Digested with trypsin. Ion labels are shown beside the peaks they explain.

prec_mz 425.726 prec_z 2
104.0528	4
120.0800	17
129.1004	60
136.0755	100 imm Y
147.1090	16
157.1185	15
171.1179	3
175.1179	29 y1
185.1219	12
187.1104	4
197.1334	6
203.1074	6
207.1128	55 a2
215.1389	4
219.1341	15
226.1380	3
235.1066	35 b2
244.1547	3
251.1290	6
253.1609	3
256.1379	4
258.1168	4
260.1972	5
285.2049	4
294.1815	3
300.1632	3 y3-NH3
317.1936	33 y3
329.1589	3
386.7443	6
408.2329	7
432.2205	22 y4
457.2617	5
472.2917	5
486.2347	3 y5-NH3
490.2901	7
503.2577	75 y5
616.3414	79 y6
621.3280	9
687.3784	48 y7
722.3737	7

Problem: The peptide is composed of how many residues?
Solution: Length: 8 residues.

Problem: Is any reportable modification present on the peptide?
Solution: The answer is no.

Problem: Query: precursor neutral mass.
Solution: From (m/z − 1.00728) × 2 we get 849.437 Da.

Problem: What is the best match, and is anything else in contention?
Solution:
1. YAIADAAR (99%)